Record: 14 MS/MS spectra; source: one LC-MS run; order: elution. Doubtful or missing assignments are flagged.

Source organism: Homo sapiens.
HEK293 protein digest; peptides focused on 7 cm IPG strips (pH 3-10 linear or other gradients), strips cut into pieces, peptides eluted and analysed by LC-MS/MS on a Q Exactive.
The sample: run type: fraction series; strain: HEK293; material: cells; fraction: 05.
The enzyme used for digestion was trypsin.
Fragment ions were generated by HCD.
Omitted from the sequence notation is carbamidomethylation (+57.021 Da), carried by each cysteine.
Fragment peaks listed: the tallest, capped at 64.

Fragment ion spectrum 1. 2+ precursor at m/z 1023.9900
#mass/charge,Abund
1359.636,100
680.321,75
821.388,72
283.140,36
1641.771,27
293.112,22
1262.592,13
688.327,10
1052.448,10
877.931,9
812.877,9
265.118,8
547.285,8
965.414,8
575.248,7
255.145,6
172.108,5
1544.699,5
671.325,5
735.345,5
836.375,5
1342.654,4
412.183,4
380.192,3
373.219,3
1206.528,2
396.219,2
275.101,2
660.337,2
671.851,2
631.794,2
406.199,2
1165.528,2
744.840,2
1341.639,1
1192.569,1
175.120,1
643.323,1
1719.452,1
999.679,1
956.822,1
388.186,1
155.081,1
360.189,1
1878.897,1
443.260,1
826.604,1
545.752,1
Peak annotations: 175.120: y_1, 373.219: y_3, 547.285: y_5, 836.375: y_8, 965.414: y_9, 1052.448: y_10, 1165.528: y_11, 1262.592: y_12, 631.794: y_12(2+), 1359.636: y_13, 680.321: y_13(2+), 1544.699: y_15, 1641.771: y_16, 821.388: y_16(2+), 877.931: y_17(2+), 293.112: b_2, 406.199: b_3, 688.327: b_6, 1341.639: y_13-18, 671.325: y_13-18(2+), 735.345: y_14-18(2+), 812.877: y_16-17(2+), 275.101: b_2-18, 388.186: b_3-18, 265.118: a_2, 660.337: a_6, 155.081: PG internal, 283.140: PGQ internal, 380.192: PGQP internal
First choice: EYIPGQPPLSQ(deam)SSDSSPTR
Posterior probability: 0.99
Mods: deamidation on Q11
Monoisotopic mass: 2045.9542 Da
Stretches of unproven order: E1-Y2, G5-Q6, S12-D14, P17-T18

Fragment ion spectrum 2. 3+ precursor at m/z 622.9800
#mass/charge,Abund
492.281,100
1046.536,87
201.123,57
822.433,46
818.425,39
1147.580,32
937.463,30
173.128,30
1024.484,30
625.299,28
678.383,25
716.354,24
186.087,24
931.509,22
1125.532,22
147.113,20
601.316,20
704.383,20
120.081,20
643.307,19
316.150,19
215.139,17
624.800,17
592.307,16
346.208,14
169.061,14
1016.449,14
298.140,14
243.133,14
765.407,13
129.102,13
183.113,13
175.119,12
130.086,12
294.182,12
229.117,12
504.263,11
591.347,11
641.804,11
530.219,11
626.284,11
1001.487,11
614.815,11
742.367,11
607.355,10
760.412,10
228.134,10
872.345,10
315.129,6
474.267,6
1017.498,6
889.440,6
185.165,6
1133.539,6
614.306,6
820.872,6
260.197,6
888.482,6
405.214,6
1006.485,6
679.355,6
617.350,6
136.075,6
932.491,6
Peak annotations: 147.113: y_1, 294.182: y_2, 492.281: y_4, 591.347: y_5, 678.383: y_6, 765.407: y_7, 822.433: y_8, 937.463: y_9, 1024.484: y_10, 1125.532: y_11, 186.087: b_2, 315.129: b_3, 530.219: b_6, 643.307: b_7, 742.367: b_8, 129.102: y_1-18, 130.086: y_1-17, 474.267: y_4-18, 1006.485: y_10-18, 169.061: b_2-17, 625.299: b_7-18, 626.284: b_7-17, 173.128: VT-28 internal, 183.113: VT-18 internal, 201.123: VT internal, 120.081: imm. F
First choice: GQESAGIVTSDGSSVPTFK
Posterior probability: 0.90
Mods: none
Monoisotopic mass: 1865.9007 Da
Stretches of unproven order: G1-Q2, S4-G6, P16-T17

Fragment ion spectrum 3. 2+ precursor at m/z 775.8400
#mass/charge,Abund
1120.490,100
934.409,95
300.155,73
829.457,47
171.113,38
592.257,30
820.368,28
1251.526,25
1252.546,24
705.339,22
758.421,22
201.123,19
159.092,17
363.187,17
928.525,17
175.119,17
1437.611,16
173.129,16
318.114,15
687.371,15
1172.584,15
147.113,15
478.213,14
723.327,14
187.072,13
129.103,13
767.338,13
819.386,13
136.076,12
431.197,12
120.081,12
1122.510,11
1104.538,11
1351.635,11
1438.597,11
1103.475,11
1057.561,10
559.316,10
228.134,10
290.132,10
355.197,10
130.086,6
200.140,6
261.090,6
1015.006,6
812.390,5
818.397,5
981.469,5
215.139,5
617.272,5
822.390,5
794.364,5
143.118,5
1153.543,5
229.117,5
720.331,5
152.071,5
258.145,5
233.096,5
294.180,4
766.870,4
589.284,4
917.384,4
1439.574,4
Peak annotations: 147.113: y_1, 363.187: y_3, 478.213: y_4, 592.257: y_5, 705.339: y_6, 820.368: y_7, 934.409: y_8, 1120.490: y_9, 1251.526: y_10, 171.113: b_2, 300.155: b_3, 431.197: b_4, 617.272: b_5, 129.103: y_1-18, 130.086: y_1-17, 258.145: y_2-18, 917.384: y_8-17, 143.118: a_2, 187.072: GE internal, 200.140: LN-28 internal, 201.123: N(deam)L-28 internal, 228.134: LN internal, 229.117: N(deam)L internal, 233.096: EM-28 internal, 261.090: EM internal, 318.114: GEM internal, 159.092: imm. W
First choice: LGEMWNN(deam)LNDSEK
Posterior probability: 0.80
Close rivals: LGEMWN(deam)NLNDSEK [0.20]

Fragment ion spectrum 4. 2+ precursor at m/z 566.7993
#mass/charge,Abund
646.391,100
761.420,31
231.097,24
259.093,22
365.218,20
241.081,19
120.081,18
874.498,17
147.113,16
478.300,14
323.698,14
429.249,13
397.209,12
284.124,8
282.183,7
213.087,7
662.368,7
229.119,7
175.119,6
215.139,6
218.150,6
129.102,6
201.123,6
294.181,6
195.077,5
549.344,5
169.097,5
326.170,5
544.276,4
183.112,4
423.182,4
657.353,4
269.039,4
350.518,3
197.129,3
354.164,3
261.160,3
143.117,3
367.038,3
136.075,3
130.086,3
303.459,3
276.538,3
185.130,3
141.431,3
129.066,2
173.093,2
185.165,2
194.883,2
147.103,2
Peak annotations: 147.113: y_1, 218.150: y_2, 365.218: y_3, 478.300: y_4, 549.344: y_5, 646.391: y_6, 323.698: y_6(2+), 761.420: y_7, 874.498: y_8, 259.093: b_2, 129.102: y_1-18, 130.086: y_1-17, 201.123: y_2-17, 429.249: y_8-17(2+), 241.081: b_2-18, 354.164: b_3-18, 231.097: a_2, 169.097: PA internal, 185.130: AL internal, 213.087: DP internal, 229.119: ID internal, 261.160: LF internal, 282.183: PAL internal, 284.124: DPA internal, 326.170: IDP internal, 397.209: IDPA internal, 120.081: imm. F
First choice: EQ(deam)IDPALFAK
Posterior probability: 0.99
Mods: deamidation on Q2
Monoisotopic mass: 1131.5812 Da
Stretches of unproven order: E1-Q2

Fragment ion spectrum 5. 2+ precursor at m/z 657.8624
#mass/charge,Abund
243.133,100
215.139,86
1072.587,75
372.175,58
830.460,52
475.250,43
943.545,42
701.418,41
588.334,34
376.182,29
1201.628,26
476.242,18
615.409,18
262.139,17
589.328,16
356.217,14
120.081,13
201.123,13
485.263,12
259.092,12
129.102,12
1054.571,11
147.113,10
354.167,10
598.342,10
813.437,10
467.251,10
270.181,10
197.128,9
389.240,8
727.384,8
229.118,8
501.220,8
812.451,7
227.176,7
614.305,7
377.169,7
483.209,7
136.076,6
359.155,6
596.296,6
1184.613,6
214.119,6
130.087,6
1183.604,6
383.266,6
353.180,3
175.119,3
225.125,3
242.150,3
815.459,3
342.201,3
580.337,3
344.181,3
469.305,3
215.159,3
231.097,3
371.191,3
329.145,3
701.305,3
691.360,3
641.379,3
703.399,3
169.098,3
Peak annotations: 147.113: y_1, 262.139: y_2, 376.182: y_3, 475.250: y_4, 588.334: y_5, 701.418: y_6, 830.460: y_7, 943.545: y_8, 1072.587: y_9, 1201.628: y_10, 243.133: b_2, 372.175: b_3, 485.263: b_4, 614.305: b_5, 727.384: b_6, 129.102: y_1-18, 130.087: y_1-17, 359.155: y_3-17, 812.451: y_7-18, 813.437: y_7-17, 1054.571: y_9-18, 1184.613: y_10-17, 225.125: b_2-18, 354.167: b_3-18, 467.251: b_4-18, 596.296: b_5-18, 215.139: a_2, 344.181: a_3, 214.119: VN internal, 227.176: LI internal, 231.097: EE-28 internal, 259.092: EE internal, 329.145: VND internal, 356.217: LQ(deam)L internal, 469.305: LQ(deam)LI internal, 501.220: EELQ(deam) internal
First choice: IEELQ(deam)LIVNDK
Posterior probability: 0.99
Mods: deamidation on Q5
Monoisotopic mass: 1313.7078 Da
Stretches of unproven order: none

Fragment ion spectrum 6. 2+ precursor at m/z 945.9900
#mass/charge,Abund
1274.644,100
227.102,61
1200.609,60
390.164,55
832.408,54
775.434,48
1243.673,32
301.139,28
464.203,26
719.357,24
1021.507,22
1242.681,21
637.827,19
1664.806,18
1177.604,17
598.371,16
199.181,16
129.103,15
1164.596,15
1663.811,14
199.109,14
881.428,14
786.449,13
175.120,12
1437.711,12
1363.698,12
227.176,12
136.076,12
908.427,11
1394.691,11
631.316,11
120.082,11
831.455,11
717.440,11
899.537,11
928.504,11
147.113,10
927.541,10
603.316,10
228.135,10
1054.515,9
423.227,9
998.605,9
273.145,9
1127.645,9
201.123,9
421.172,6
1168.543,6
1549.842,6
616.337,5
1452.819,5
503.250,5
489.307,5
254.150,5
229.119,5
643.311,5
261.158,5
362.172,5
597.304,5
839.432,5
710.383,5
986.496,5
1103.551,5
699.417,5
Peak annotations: 175.120: y_1, 598.371: y_6, 699.417: y_7, 786.449: y_8, 899.537: y_9, 998.605: y_10, 1127.645: y_11, 1242.681: y_12, 1452.819: y_14, 775.434: y_15(2+), 227.102: b_2, 421.172: b_4-18, 631.316: b_6-18, 199.109: a_2, 254.150: PGV internal, 423.227: N(deam)PPI internal
First choice: EPN(deam)PPIDEVISTPGVVAR
Posterior probability: 0.98
Mods: deamidation on N3
Monoisotopic mass: 1889.9735 Da
Stretches of unproven order: E1-P2, P5-I6, P13-A17

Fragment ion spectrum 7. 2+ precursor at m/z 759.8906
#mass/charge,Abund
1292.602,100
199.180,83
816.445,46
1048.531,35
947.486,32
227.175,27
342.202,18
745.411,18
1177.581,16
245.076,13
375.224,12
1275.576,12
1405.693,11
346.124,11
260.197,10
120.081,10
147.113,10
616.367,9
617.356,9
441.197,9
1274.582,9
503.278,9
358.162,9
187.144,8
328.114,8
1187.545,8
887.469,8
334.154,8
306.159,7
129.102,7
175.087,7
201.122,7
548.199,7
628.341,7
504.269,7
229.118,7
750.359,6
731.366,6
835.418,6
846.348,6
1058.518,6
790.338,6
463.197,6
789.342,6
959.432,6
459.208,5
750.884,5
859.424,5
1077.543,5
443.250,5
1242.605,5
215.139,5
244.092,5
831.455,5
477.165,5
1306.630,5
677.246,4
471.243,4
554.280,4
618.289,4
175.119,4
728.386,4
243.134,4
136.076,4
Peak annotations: 147.113: y_1, 260.197: y_2, 375.224: y_3, 504.269: y_4, 617.356: y_5, 745.411: y_6, 816.445: y_7, 947.486: y_8, 1048.531: y_9, 1177.581: y_10, 1292.602: y_11, 1405.693: y_12, 227.175: b_2, 342.202: b_3, 471.243: b_4, 129.102: y_1-18, 728.386: y_6-17, 1274.582: y_11-18, 1275.576: y_11-17, 554.280: b_5-18, 199.180: a_2, 443.250: a_4, 750.884: prec-18(2+), 201.122: ID-28 internal, 215.139: LQ(deam)-28 internal, 229.118: ID internal, 243.134: LQ(deam) internal, 245.076: DE internal, 328.114: DET-18 internal, 346.124: DET internal, 358.162: IDE internal, 459.208: IDET internal, 477.165: DETM internal
First choice: IIDETMAQLQ(deam)DLK
Posterior probability: 0.70
Close rivals: IIDETMAQ(deam)LQDLK [0.25]

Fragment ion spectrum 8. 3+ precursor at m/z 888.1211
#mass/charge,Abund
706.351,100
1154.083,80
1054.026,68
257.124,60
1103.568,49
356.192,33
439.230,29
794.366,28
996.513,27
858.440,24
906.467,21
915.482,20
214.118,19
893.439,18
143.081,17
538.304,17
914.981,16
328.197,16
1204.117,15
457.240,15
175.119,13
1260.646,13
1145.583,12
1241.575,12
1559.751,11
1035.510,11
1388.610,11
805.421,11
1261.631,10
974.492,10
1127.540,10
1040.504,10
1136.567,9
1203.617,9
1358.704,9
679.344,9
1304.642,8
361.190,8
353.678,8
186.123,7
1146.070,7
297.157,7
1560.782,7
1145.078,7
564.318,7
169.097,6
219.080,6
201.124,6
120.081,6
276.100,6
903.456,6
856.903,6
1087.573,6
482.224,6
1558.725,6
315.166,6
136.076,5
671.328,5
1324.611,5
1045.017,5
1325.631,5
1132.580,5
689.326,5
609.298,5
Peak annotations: 175.119: y_1, 609.298: y_5, 706.351: y_6, 353.678: y_6(2+), 805.421: y_7, 906.467: y_8, 1035.510: y_9, 1136.567: y_10, 1304.642: y_12, 858.440: y_16(2+), 914.981: y_17(2+), 996.513: y_18(2+), 1054.026: y_19(2+), 1154.083: y_21(2+), 1203.617: y_22(2+), 1260.646: y_23(2+), 143.081: b_1, 257.124: b_2, 356.192: b_3, 457.240: b_4, 1358.704: b_12, 689.326: y_6-17, 1045.017: y_19-18(2+), 1145.078: y_21-18(2+), 439.230: b_4-18, 328.197: a_3, 169.097: PA internal, 186.123: NV-28 internal, 201.124: VT internal, 214.118: NV internal, 297.157: NVT-18 internal, 315.166: NVT internal, 120.081: imm. F, 136.076: imm. Y, 915.482: y_17(2+) iso1, 1145.583: y_21-18(2+) iso1, 1204.117: y_22(2+) iso1
First choice: (carb)-VNVTVDYIRPASPATETVPAFSER
Posterior probability: 0.99
Mods: carbamylation on the N-terminus
Monoisotopic mass: 2661.3398 Da
Stretches of unproven order: R9-S12, P13-A14, A20-E23

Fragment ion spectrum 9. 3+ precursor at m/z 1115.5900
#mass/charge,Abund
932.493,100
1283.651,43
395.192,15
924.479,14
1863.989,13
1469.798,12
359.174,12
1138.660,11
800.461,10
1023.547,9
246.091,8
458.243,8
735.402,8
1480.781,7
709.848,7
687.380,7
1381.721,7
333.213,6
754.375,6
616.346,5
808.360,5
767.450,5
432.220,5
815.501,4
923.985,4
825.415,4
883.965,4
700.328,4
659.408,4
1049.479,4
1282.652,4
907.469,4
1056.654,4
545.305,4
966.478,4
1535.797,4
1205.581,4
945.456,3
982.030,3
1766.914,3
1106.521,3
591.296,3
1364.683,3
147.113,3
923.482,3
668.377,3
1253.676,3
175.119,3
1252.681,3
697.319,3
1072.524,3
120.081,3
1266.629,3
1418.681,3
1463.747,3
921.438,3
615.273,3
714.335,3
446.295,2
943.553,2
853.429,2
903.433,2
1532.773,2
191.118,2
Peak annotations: 147.113: y_1, 333.213: y_3, 446.295: y_4, 659.408: y_6, 815.501: y_8, 943.553: y_9, 1056.654: y_10, 1469.798: y_14, 735.402: y_14(2+), 1766.914: y_17, 883.965: y_17(2+), 1863.989: y_18, 932.493: y_18(2+), 982.030: y_19(2+), 246.091: b_2, 359.174: b_3, 458.243: b_4, 668.377: b_6, 767.450: b_7, 1282.652: b_12, 1381.721: b_13, 1480.781: b_14, 923.482: y_18-18(2+), 923.985: y_18-17(2+), 1364.683: b_13-17, 1463.747: b_14-17, 395.192: PPAE internal, 924.479: y_18-17(2+) iso1, 1283.651: b_12 iso1
First choice: MNIVPIVNTNDAVVPPAEPNSDLQGVNVISVK selected as M+1
Posterior probability: 0.90
Mods: none
Monoisotopic mass: 3342.7493 Da
Stretches of unproven order: M1-N2, P5-I6, N8-A12, P16-E18, P19-D22, G25-V26, N27-V28, S30-V31

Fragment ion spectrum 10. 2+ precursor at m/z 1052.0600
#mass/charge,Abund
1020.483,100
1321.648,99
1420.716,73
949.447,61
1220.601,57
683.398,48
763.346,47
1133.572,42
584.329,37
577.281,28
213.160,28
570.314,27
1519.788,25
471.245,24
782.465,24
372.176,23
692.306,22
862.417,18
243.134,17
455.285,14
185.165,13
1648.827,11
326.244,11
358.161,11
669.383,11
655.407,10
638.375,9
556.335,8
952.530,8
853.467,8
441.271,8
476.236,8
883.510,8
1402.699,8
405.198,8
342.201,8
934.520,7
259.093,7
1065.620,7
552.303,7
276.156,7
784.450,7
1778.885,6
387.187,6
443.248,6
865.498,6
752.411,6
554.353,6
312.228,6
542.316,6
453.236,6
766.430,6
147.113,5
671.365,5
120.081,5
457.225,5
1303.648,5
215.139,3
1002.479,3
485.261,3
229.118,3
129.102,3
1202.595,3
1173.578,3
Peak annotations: 147.113: y_1, 276.156: y_2, 405.198: y_3, 476.236: y_4, 577.281: y_5, 692.306: y_6, 763.346: y_7, 862.417: y_8, 949.447: y_9, 1020.483: y_10, 1133.572: y_11, 1220.601: y_12, 1321.648: y_13, 1420.716: y_14, 1519.788: y_15, 1648.827: y_16, 213.160: b_2, 326.244: b_3, 455.285: b_4, 584.329: b_5, 683.398: b_6, 782.465: b_7, 883.510: b_8, 129.102: y_1-18, 387.187: y_3-18, 1002.479: y_10-18, 1202.595: y_12-18, 1303.648: y_13-18, 1402.699: y_14-18, 865.498: b_8-18, 952.530: b_9-18, 1065.620: b_10-18, 185.165: a_2, 556.335: a_5, 655.407: a_6, 215.139: LE-28 internal, 229.118: Q(deam)V internal, 243.134: LE internal, 259.093: EQ(deam) internal, 342.201: VLE internal, 358.161: EQ(deam)V internal, 372.176: LEQ(deam) internal, 471.245: VLEQ(deam) internal
First choice: LVLEQ(deam)VVTSIASVADTAEEK
Posterior probability: 0.99
Mods: deamidation on Q5
Monoisotopic mass: 2102.0994 Da
Stretches of unproven order: L1-V2

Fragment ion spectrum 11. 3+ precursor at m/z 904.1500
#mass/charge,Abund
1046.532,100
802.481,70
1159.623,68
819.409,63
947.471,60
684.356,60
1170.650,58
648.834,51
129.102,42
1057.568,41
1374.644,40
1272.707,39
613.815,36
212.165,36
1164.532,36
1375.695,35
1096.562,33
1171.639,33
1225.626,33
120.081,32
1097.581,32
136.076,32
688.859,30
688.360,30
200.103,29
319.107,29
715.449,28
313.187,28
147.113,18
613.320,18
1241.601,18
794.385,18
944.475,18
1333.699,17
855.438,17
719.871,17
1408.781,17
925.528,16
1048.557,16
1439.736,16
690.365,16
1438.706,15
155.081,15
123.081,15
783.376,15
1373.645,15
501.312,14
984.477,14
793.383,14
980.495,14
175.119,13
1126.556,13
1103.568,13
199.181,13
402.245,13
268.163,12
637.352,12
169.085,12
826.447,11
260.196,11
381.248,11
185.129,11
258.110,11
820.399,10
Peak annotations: 147.113: y_1, 260.196: y_2, 690.365: y_6, 819.409: y_7, 947.471: y_8, 1046.532: y_9, 1159.623: y_10, 1272.707: y_11, 200.103: b_2, 313.187: b_3, 1225.626: b_11, 129.102: y_1-18
First choice: AQLGLELEELEAAALLVQEEETALK
Posterior probability: 0.90
Mods: none
Monoisotopic mass: 2709.4324 Da
Stretches of unproven order: A1-Q2, G4-E11, E20-A23

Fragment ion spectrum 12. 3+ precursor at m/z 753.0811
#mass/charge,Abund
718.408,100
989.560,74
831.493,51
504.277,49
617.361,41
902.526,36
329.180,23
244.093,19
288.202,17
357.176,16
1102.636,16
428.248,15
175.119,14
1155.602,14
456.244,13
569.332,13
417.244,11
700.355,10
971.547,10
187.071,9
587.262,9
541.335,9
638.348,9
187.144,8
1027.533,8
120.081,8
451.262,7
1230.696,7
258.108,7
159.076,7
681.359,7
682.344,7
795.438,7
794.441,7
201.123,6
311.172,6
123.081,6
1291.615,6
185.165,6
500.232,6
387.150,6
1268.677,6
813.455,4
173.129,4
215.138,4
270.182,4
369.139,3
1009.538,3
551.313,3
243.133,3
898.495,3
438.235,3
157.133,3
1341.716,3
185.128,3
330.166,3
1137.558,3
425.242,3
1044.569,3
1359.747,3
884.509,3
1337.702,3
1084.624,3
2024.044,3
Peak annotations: 175.119: y_1, 288.202: y_2, 417.244: y_3, 504.277: y_4, 617.361: y_5, 718.408: y_6, 831.493: y_7, 902.526: y_8, 989.560: y_9, 1102.636: y_10, 1230.696: y_11, 1359.747: y_12, 187.071: b_2, 244.093: b_3, 357.176: b_4, 456.244: b_5, 569.332: b_6, 898.495: b_9, 1027.533: b_10, 1268.677: b_12, 971.547: y_9-18, 438.235: b_5-18, 551.313: b_6-18, 638.348: b_7-18, 1337.702: b_13-18, 159.076: a_2, 329.180: a_4, 428.248: a_5, 541.335: a_6, 157.133: AL-28 internal, 173.129: LS-28 internal, 185.128: AL internal, 187.144: LT-28 internal, 201.123: LS internal, 215.138: LT internal, 243.133: LE internal, 258.108: EQ internal, 270.182: GLV internal, 330.166: SLE internal, 369.139: EEQ-18 internal, 387.150: EEQ internal, 500.232: LEEQ internal
First choice: GEGLVLSLEEQLSALTLSELR
Posterior probability: 0.99
Mods: none
Monoisotopic mass: 2256.2213 Da
Stretches of unproven order: G1-E2, S7-E9

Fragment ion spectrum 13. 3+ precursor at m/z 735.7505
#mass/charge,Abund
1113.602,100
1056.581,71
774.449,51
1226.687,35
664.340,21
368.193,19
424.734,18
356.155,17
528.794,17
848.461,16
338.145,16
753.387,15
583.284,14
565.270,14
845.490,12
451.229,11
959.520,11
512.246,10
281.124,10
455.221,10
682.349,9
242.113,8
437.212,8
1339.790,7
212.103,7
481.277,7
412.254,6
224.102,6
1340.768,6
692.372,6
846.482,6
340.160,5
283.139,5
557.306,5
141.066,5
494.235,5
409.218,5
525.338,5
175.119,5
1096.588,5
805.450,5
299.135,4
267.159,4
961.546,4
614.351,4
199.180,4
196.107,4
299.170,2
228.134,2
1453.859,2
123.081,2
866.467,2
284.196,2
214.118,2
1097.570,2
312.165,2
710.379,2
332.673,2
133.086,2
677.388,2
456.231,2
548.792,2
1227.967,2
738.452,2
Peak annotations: 175.119: y_1, 451.229: y_3, 774.449: y_6, 845.490: y_7, 959.520: y_8, 1056.581: y_9, 528.794: y_9(2+), 1113.602: y_10, 557.306: y_10(2+), 1226.687: y_11, 141.066: b_1, 242.113: b_2, 299.135: b_3, 356.155: b_4, 455.221: b_5, 512.246: b_6, 583.284: b_7, 682.349: b_8, 753.387: b_9, 866.467: b_10, 1096.588: y_10-17, 548.792: y_10-17(2+), 224.102: b_2-18, 281.124: b_3-18, 338.145: b_4-18, 437.212: b_5-18, 494.235: b_6-18, 565.270: b_7-18, 664.340: b_8-18, 848.461: b_10-18, 961.546: b_11-18, 214.118: a_2, 212.103: PN internal, 228.134: VGA internal, 283.139: PNA internal, 284.196: VAL internal, 299.170: GAVA internal, 340.160: GPNA internal
First choice: (carb)-PTGGVGAVALLIGPNAPLIFER
Posterior probability: 0.99
Mods: carbamylation on the N-terminus
Monoisotopic mass: 2204.2317 Da
Stretches of unproven order: P17-I19, F20-E21

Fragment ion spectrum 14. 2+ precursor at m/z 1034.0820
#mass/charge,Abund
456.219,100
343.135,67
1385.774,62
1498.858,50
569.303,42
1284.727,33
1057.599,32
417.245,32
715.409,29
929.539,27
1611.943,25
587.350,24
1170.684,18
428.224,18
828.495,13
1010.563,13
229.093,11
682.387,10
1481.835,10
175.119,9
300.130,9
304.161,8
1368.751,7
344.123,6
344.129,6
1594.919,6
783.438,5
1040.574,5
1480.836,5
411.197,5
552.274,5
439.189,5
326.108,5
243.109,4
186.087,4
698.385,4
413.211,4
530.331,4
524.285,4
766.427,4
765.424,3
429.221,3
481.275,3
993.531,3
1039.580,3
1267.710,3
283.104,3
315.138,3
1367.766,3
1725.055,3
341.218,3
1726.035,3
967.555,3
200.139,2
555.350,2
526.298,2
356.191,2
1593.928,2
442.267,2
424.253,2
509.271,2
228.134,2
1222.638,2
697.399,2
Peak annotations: 175.119: y_1, 304.161: y_2, 417.245: y_3, 530.331: y_4, 587.350: y_5, 715.409: y_6, 828.495: y_7, 929.539: y_8, 1057.599: y_9, 1170.684: y_10, 1284.727: y_11, 1385.774: y_12, 1498.858: y_13, 1611.943: y_14, 229.093: b_2, 343.135: b_3, 456.219: b_4, 569.303: b_5, 682.387: b_6, 783.438: b_7, 1010.563: b_9, 697.399: y_6-18, 698.385: y_6-17, 1039.580: y_9-18, 1040.574: y_9-17, 1267.710: y_11-17, 1367.766: y_12-18, 1368.751: y_12-17, 1481.835: y_13-17, 1593.928: y_14-18, 1594.919: y_14-17, 326.108: b_3-17, 439.189: b_4-17, 552.274: b_5-17, 765.424: b_7-18, 993.531: b_9-17, 1222.638: b_11-17, 315.138: a_3, 428.224: a_4, 186.087: QG internal, 200.139: NL-28 internal, 228.134: NL internal, 243.109: QN internal, 341.218: NLL internal, 356.191: QNL internal, 442.267: LLTN internal
First choice: (carb)-GQNLLLTNLQTIQGILER
Posterior probability: 0.99
Mods: carbamylation on the N-terminus
Monoisotopic mass: 2066.1484 Da
Stretches of unproven order: G1-Q2